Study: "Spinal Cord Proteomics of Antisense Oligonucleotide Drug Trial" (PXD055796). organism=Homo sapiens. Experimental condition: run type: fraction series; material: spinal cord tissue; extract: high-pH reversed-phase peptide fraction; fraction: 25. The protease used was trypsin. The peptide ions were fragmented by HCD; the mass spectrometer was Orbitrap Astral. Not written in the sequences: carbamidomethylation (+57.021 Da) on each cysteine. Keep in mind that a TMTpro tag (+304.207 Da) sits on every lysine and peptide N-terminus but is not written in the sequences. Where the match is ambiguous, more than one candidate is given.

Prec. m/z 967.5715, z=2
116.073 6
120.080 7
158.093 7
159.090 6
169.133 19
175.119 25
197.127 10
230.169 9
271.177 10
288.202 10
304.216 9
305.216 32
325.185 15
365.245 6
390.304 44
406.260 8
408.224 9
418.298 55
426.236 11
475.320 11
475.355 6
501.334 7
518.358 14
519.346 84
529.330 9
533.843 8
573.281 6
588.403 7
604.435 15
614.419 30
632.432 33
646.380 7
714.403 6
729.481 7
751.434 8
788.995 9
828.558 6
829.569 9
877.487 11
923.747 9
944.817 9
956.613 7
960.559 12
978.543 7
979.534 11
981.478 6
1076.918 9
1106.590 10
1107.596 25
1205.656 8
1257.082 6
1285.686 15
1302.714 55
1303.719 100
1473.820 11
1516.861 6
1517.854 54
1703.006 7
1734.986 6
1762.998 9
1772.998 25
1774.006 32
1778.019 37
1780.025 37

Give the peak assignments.
175.119 is y1 +R | 288.202 is y2 +I | 877.487 is y7 | 978.543 is y8 +T | 1106.590 is y9 +Q | 1205.656 is y10 +V | 1302.714 is y11 +P | 1516.861 is y13 +TI | 418.298 is b1 +I | 519.346 is b2 +T | 632.432 is b3 +I | 729.481 is b4 +P | 828.558 is b5 +V | 956.613 is b6 +Q | 158.093 is y1-NH3 | 271.177 is y2-NH3 | 1285.686 is y11-NH3 | 501.334 is b2-H2O | 614.419 is b3-H2O | 390.304 is a1 | 604.435 is a3 | 169.133 is internal-PV-CO | 197.127 is internal-PV | 325.185 is internal-PVQ | 426.236 is internal-PVQT | 120.080 is imm. F | 305.216 is tag ion

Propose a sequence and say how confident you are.
ITIPVQTFSNLQIR [near certain]